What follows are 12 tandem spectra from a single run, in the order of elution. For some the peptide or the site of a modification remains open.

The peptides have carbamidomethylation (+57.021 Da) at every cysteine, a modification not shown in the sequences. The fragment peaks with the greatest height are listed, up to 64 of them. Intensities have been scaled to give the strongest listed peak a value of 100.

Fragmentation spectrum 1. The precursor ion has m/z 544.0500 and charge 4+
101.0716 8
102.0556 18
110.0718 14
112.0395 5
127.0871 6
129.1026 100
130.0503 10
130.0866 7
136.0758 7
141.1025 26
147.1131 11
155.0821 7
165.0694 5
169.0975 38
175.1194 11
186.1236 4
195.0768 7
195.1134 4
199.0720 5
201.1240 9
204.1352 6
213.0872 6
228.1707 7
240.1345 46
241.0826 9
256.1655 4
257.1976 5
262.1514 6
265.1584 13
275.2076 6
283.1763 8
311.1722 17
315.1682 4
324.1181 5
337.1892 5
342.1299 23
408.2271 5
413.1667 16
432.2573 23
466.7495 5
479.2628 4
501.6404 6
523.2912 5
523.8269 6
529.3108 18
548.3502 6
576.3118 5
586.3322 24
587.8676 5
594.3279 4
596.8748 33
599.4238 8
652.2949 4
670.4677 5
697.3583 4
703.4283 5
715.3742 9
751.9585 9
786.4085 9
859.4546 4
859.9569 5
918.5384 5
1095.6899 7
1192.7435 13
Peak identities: 147.1131 [y1], 275.2076 [y2], 599.4238 [y5], 670.4677 [y6], 1095.6899 [y10], 548.3502 [y10²⁺], 1192.7435 [y11], 596.8748 [y11²⁺], 703.4283 [y14²⁺], 751.9585 [y15²⁺], 501.6404 [y15³⁺], 129.1026 [y1-H2O], 130.0866 [y1-NH3], 257.1976 [y2-H2O], 587.8676 [y11-H2O²⁺], 102.0556 [immonium E]
Best hit: [Carbamyl]-SETAPAAPAAAPPAEKAPVKKK (90%)
Calculated monoisotopic mass: 2172.1903 Da; Organism: Homo sapiens

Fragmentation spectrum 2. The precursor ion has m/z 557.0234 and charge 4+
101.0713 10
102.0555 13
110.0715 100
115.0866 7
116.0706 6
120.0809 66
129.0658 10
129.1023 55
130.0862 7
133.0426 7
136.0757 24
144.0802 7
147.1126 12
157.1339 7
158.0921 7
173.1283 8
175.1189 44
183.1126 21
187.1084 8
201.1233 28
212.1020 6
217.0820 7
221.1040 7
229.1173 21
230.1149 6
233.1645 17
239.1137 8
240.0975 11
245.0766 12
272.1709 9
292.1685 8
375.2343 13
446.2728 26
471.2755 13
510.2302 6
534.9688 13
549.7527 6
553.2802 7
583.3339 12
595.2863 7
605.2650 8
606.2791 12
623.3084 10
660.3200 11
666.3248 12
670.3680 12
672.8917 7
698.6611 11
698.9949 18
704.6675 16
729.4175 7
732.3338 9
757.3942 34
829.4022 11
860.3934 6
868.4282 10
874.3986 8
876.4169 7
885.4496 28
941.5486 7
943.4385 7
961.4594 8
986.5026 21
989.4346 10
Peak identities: 175.1189 [y1], 375.2343 [y3], 446.2728 [y4], 583.3339 [y5], 292.1685 [y5²⁺], 670.3680 [y6], 757.3942 [y7], 885.4496 [y8], 986.5026 [y9], 623.3084 [y16³⁺], 666.3248 [y17³⁺], 704.6675 [y18³⁺], 229.1173 [b2], 829.4022 [b7], 158.0921 [y1-NH3], 868.4282 [y8-NH3], 553.2802 [y10-H2O²⁺], 876.4169 [y15-NH3²⁺], 201.1233 [a2], 187.1084 [int. VS], 212.1020 [int. TQ-H2O], 217.0820 [int. DE-CO], 221.1040 [int. HT-H2O], 230.1149 [int. TQ], 239.1137 [int. HT], 245.0766 [int. DE], 101.0713 [immonium Q], 102.0555 [immonium E], 110.0715 [immonium H], 133.0426 [immonium C(cam)]
Best hit: LDEVSRELCHTQSSHASLR (99%)
Calculated monoisotopic mass: 2224.0655 Da; Organism: Homo sapiens

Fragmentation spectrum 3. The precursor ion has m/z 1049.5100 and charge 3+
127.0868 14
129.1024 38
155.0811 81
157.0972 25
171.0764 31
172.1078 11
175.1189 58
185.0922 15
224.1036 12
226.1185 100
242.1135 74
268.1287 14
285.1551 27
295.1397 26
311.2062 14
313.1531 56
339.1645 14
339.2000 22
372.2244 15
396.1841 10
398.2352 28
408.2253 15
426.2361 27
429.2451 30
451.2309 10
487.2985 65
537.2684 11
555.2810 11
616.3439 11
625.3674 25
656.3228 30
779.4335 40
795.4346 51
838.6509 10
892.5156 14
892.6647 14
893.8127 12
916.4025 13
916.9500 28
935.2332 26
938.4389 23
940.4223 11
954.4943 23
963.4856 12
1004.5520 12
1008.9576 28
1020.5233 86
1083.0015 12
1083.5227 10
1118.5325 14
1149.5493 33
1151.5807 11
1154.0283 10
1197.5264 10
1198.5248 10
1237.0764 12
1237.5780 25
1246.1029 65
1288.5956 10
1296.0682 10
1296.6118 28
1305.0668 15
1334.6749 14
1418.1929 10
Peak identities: 175.1189 [y1], 487.2985 [y4], 616.3439 [y5], 963.4856 [y8], 1020.5233 [y9], 1149.5493 [y10], 1334.6749 [y12], 1083.0015 [y21²⁺], 1118.5325 [y22²⁺], 1246.1029 [y25²⁺], 1296.6118 [y26²⁺], 185.0922 [b2], 242.1135 [b3], 313.1531 [b4], 426.2361 [b5], 555.2810 [b6], 656.3228 [b7], 938.4389 [y18-NH3²⁺], 1237.0764 [y25-H2O²⁺], 224.1036 [b3-H2O], 295.1397 [b4-H2O], 408.2253 [b5-H2O], 537.2684 [b6-H2O], 1237.5780 [b14-NH3], 1083.5227 [b24-H2O²⁺], 157.0972 [a2], 285.1551 [a4], 127.0868 [int. PG-CO], 155.0811 [int. PG], 226.1185 [int. PGA], 339.2000 [int. PGAL]
Best hit: SPGALETPSAAGSQGNTASQGKEGPYSEPSKR (90%)
Calculated monoisotopic mass: 3145.4912 Da; Organism: Homo sapiens

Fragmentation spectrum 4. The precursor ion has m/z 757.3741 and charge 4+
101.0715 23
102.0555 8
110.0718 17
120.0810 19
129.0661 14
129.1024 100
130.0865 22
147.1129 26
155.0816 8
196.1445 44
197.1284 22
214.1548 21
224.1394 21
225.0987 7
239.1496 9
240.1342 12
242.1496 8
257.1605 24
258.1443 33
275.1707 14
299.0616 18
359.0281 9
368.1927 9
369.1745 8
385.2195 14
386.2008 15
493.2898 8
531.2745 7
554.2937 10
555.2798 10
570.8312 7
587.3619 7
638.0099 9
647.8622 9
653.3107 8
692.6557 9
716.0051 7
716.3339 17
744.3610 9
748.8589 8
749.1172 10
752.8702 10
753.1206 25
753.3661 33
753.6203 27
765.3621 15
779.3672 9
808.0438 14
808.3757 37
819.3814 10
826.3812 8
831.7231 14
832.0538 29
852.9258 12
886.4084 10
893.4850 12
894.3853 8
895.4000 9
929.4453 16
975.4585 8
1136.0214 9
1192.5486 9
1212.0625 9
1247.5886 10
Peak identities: 147.1129 [y1], 275.1707 [y2], 852.9258 [y15²⁺], 744.3610 [y20³⁺], 886.4084 [y24³⁺], 242.1496 [b2], 129.1024 [y1-H2O], 130.0865 [y1-NH3], 257.1605 [y2-H2O], 258.1443 [y2-NH3], 385.2195 [y3-H2O], 386.2008 [y3-NH3], 224.1394 [b2-H2O], 554.2937 [b5-H2O], 555.2798 [b5-NH3], 779.3672 [b7-NH3], 531.2745 [b10-NH3²⁺], 653.3107 [b12-NH3²⁺], 1212.0625 [b22-NH3²⁺], 1247.5886 [b23-NH3²⁺], 101.0715 [a1], 214.1548 [a2], 752.8702 [parent-H2O⁴⁺], 753.1206 [parent-NH3⁴⁺], 102.0555 [immonium E], 110.0718 [immonium H], 120.0810 [immonium F], 753.3661 [parent-NH3⁴⁺+i], 753.6203 [parent-NH3⁴⁺+2i]
Best hit: QLKSDSHGPKEDGGFRHSEAFEALQQK (90%)
Calculated monoisotopic mass: 3025.4642 Da; Organism: Homo sapiens

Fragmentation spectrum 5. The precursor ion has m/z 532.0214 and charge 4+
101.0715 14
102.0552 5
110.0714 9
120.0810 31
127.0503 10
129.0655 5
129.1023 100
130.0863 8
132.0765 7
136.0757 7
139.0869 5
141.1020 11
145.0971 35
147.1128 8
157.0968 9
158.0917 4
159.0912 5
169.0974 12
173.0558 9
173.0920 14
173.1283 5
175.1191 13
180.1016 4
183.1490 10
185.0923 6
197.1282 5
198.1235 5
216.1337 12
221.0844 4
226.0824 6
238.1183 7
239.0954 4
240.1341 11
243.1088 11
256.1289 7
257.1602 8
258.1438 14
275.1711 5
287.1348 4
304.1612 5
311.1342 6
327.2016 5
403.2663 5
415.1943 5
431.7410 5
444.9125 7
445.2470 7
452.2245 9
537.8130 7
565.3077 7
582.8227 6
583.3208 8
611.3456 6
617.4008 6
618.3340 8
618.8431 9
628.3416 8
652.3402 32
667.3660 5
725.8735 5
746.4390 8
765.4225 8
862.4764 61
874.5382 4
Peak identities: 147.1128 [y1], 275.1711 [y2], 403.2663 [y3], 617.4008 [y5], 746.4390 [y6], 874.5382 [y7], 537.8130 [y9²⁺], 611.3456 [y10²⁺], 725.8735 [y12²⁺], 173.0920 [b2], 287.1348 [b3], 415.1943 [b4], 129.1023 [y1-H2O], 130.0863 [y1-NH3], 257.1602 [y2-H2O], 258.1438 [y2-NH3], 145.0971 [a2], 101.0715 [immonium Q], 102.0552 [immonium E], 120.0810 [immonium F]
Best hit: TANQLM[Oxidation]NDFAEKETLKQK (99%)
Calculated monoisotopic mass: 2124.0521 Da; Organism: Homo sapiens

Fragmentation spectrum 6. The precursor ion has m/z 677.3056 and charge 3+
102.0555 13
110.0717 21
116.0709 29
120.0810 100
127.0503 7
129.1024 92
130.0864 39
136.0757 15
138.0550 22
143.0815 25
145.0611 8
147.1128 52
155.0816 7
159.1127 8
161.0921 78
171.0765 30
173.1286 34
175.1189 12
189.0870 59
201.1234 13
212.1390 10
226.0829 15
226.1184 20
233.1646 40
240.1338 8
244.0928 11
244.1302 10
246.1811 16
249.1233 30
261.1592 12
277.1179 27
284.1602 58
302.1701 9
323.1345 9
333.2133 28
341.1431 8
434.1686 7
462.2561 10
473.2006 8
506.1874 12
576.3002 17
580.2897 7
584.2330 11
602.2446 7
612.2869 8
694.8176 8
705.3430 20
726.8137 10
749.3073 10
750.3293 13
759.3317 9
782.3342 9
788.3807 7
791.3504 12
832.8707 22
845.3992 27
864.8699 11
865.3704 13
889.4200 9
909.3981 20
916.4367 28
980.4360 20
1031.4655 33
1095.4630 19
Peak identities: 147.1128 [y1], 246.1811 [y2], 333.2133 [y3], 462.2561 [y4], 576.3002 [y5], 705.3430 [y6], 909.3981 [y8], 980.4360 [y9], 1095.4630 [y10], 612.2869 [y11²⁺], 726.8137 [y13²⁺], 864.8699 [y15²⁺], 189.0870 [b2], 302.1701 [b3], 129.1024 [y1-H2O], 130.0864 [y1-NH3], 788.3807 [y7-CH4SO], 845.3992 [y8-CH4SO], 916.4367 [y9-CH4SO], 1031.4655 [y10-CH4SO], 694.8176 [y13-CH4SO²⁺], 782.3342 [y14-H2O²⁺], 832.8707 [y15-CH4SO²⁺], 171.0765 [b2-H2O], 284.1602 [b3-H2O], 161.0921 [a2], 173.1286 [int. SL-CO], 201.1234 [int. SL], 226.0829 [int. EN-H2O], 233.1646 [int. LF-CO], 244.0928 [int. EN], 244.1302 [int. DK], 249.1233 [int. FE-CO], 261.1592 [int. LF], 277.1179 [int. FE], 473.2006 [int. NDKD], 506.1874 [int. FEND], 102.0555 [immonium E], 120.0810 [immonium F], 865.3704 [y15²⁺+i]
Best hit: TSLFENDKDAGM[Oxidation]ENESVK (99%)
Calculated monoisotopic mass: 2028.8946 Da; Organism: Homo sapiens

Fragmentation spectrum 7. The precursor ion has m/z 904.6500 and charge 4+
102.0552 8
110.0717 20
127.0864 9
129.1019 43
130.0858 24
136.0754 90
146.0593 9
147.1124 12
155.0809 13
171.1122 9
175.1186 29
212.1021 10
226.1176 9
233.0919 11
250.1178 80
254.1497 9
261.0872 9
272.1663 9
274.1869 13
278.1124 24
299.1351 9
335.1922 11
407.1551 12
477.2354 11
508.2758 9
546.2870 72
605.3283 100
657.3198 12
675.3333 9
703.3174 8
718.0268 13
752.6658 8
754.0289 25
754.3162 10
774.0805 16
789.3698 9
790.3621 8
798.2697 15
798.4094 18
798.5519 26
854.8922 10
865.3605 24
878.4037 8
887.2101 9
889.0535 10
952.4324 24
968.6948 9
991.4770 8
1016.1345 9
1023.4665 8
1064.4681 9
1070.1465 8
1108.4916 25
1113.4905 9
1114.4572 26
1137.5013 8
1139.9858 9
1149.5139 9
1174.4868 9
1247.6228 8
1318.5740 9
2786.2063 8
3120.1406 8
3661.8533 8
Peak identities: 147.1124 [y1], 335.1922 [y3], 546.2870 [y5], 675.3333 [y6], 789.3698 [y7], 952.4324 [y8], 1023.4665 [y9], 1137.5013 [y10], 1108.4916 [y19²⁺], 1113.4905 [y28³⁺], 278.1124 [b2], 407.1551 [b3], 1114.4572 [b8], 1139.9858 [b18²⁺], 129.1019 [y1-H2O], 130.0858 [y1-NH3], 657.3198 [y6-H2O], 261.0872 [b2-NH3], 1174.4868 [b19-H2O²⁺], 250.1178 [a2], 212.1021 [int. PN], 299.1351 [int. PNS], 102.0552 [immonium E], 110.0717 [immonium H], 136.0754 [immonium Y]
Best hit: NYEYCRLDGQTPHDERQ[Deamidated]DSINAYNEPNSTK (80%) / anything else (20%)

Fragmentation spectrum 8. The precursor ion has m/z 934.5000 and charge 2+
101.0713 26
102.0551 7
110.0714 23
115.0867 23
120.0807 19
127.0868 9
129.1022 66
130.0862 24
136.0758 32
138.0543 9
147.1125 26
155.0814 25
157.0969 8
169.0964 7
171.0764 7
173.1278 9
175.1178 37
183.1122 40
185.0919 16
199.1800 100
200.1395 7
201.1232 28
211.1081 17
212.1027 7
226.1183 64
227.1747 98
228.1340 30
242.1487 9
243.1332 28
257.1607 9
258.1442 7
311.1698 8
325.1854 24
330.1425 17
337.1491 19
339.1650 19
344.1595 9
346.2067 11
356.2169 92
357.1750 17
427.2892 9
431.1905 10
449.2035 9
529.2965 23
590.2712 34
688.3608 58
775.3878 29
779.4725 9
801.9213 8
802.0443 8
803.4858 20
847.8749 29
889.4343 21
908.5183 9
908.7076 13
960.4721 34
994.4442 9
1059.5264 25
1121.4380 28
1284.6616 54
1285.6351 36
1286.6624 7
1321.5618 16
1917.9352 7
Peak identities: 147.1125 [y1], 346.2067 [y3], 688.3608 [y7], 775.3878 [y8], 889.4343 [y9], 960.4721 [y10], 1284.6616 [y13], 227.1747 [b2], 356.2169 [b3], 129.1022 [y1-H2O], 130.0862 [y1-NH3], 257.1607 [y2-H2O], 258.1442 [y2-NH3], 199.1800 [a2], 325.1854 [int. VQP], 339.1650 [int. EVQ-H2O], 357.1750 [int. EVQ], 101.0713 [immonium Q], 102.0551 [immonium E]
Best hit: LLEVQPQVANSPSSAAQK isolated at M+1 (85%) / anything else (15%)
Calculated monoisotopic mass: 1865.9847 Da; Organism: Homo sapiens

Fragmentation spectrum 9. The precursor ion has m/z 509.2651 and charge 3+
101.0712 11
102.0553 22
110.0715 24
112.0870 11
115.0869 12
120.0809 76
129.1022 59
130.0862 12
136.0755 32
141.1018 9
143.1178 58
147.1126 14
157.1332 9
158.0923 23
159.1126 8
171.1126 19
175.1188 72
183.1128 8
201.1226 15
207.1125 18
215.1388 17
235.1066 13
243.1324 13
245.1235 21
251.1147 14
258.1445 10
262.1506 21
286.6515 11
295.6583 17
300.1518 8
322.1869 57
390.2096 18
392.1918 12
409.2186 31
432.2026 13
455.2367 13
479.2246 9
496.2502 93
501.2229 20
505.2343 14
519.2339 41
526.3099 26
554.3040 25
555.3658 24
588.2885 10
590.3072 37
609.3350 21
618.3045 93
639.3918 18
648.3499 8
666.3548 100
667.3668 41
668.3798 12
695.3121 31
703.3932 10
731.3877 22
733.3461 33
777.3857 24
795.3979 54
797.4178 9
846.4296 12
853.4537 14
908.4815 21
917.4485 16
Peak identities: 175.1188 [y1], 262.1506 [y2], 409.2186 [y3], 496.2502 [y4], 609.3350 [y5], 666.3548 [y6], 795.3979 [y7], 908.4815 [y8], 432.2026 [b3], 519.2339 [b4], 618.3045 [b5], 731.3877 [b6], 917.4485 [b8], 158.0923 [y1-NH3], 245.1235 [y2-NH3], 392.1918 [y3-NH3], 479.2246 [y4-NH3], 648.3499 [y6-H2O], 777.3857 [y7-H2O], 455.2367 [b4-CH4SO], 501.2229 [b4-H2O], 251.1147 [b4-H2O²⁺], 554.3040 [b5-CH4SO], 853.4537 [b8-CH4SO], 590.3072 [a5], 703.3932 [a6], 143.1178 [int. GL-CO], 171.1126 [int. GL], 183.1128 [int. LS-H2O], 201.1226 [int. LS], 207.1125 [int. SF-CO], 215.1388 [int. LE-CO], 235.1066 [int. SF], 243.1324 [int. LE], 258.1445 [int. GLS], 101.0712 [immonium Q], 102.0553 [immonium E], 112.0870 [immonium R-NH3], 120.0809 [immonium F]
Best hit: M[Oxidation]RQSVLEGLSFSR (99%)
Calculated monoisotopic mass: 1524.7719 Da; Organism: Homo sapiens

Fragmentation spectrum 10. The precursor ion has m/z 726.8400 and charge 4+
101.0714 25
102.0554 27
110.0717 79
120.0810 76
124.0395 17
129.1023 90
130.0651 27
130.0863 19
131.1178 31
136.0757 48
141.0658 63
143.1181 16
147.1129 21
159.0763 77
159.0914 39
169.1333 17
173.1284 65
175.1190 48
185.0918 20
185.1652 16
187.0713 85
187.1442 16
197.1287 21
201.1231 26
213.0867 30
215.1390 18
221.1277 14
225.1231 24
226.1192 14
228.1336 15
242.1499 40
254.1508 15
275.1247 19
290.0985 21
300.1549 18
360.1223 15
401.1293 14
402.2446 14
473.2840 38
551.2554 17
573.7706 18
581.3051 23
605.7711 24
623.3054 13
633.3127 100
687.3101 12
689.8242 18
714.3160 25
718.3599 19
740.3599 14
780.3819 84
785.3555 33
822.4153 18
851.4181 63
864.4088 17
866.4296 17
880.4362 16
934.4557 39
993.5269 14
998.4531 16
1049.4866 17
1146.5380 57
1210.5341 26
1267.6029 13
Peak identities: 175.1190 [y1], 402.2446 [y3], 473.2840 [y4], 633.3127 [y5], 780.3819 [y6], 851.4181 [y7], 998.4531 [y8], 1210.5341 [y10], 605.7711 [y10²⁺], 187.0713 [b2], 300.1549 [b3], 934.4557 [y8-CH4SO], 1049.4866 [y9-CH4SO], 1146.5380 [y10-CH4SO], 573.7706 [y10-CH4SO²⁺], 159.0763 [a2], 290.0985 [int. SSD], 360.1223 [int. PDM[Oxidation]], 101.0714 [immonium Q], 102.0554 [immonium E], 110.0717 [immonium H], 120.0810 [immonium F]
Best hit: GELQSSDLFHHSKLDPDM[Oxidation]AFCANIR (90%)
Calculated monoisotopic mass: 2903.3331 Da; Organism: Homo sapiens

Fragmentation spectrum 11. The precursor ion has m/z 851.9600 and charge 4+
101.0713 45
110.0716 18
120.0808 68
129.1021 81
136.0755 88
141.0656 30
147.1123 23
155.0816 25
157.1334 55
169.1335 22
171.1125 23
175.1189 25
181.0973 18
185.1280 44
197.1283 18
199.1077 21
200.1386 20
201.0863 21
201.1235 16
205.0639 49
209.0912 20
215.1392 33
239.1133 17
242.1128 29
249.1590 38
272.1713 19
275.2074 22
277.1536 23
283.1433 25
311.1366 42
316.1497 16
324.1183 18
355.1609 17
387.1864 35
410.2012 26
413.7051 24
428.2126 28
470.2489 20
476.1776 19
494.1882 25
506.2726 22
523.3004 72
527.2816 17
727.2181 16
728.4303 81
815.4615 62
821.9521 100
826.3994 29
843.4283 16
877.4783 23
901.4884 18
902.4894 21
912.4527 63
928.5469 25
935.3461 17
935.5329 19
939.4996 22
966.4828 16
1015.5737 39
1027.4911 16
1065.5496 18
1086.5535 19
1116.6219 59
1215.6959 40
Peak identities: 147.1123 [y1], 275.2074 [y2], 728.4303 [y7], 815.4615 [y8], 928.5469 [y9], 1015.5737 [y10], 1116.6219 [y11], 1215.6959 [y12], 821.9521 [y17²⁺], 185.1280 [b2], 129.1021 [y1-H2O], 157.1334 [a2], 242.1128 [int. PGS], 355.1609 [int. PGEA], 428.2126 [int. PGSSV], 527.2816 [int. PGSSVV], 101.0713 [immonium Q], 120.0808 [immonium F], 136.0755 [immonium Y]
Best hit: IAPTKNEQQLFYISQPGSSVVTSLSPGEAVKK isolated at M+1 (90%)
Calculated monoisotopic mass: 3402.8035 Da; Organism: Homo sapiens

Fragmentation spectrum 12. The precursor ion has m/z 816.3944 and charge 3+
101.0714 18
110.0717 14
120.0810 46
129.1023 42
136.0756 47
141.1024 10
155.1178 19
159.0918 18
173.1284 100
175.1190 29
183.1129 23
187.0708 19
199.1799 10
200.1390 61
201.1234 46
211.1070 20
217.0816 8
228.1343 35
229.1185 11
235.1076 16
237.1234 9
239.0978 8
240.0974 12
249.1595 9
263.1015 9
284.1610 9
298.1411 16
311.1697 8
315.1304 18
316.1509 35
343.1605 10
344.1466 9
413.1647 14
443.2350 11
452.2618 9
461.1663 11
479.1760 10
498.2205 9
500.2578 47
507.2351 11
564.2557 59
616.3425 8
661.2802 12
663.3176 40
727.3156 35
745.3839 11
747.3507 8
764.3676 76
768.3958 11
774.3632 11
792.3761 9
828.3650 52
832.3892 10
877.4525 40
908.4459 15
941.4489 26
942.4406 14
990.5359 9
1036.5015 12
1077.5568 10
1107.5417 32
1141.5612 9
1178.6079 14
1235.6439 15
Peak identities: 175.1190 [y1], 507.2351 [y4], 564.2557 [y5], 727.3156 [y6], 828.3650 [y7], 941.4489 [y8], 1141.5612 [y10], 201.1234 [b2], 316.1509 [b3], 792.3761 [b7], 443.2350 [y4-CH4SO], 500.2578 [y5-CH4SO], 663.3176 [y6-CH4SO], 764.3676 [y7-CH4SO], 877.4525 [y8-CH4SO], 990.5359 [y9-CH4SO], 1178.6079 [y11-CH4SO], 183.1129 [b2-H2O], 298.1411 [b3-H2O], 661.2802 [b6-H2O], 774.3632 [b7-H2O], 173.1284 [a2], 187.0708 [int. GE], 200.1390 [int. QV-CO], 217.0816 [int. SE], 228.1343 [int. QV], 235.1076 [int. FS], 263.1015 [int. DF], 315.1304 [int. GEQ], 479.1760 [int. DFSE], 101.0714 [immonium Q], 120.0810 [immonium F], 136.0756 [immonium Y]
Best hit: TVDFSEIGEQVTSLITYGAM[Oxidation]NR (90%)
Calculated monoisotopic mass: 2446.1686 Da; Organism: Homo sapiens

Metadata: Species of origin: Homo sapiens. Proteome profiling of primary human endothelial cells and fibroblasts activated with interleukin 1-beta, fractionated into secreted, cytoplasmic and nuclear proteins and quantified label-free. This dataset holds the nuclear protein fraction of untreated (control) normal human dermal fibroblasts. Cells fractionated into secreted, cytoplasmic and nuclear fractions; nuclear proteins digested; data-dependent bottom-up LC-MS/MS on Q Exactive Orbitrap; MaxQuant label-free quantification. The digest was prepared with trypsin. Fragmentation technique: HCD.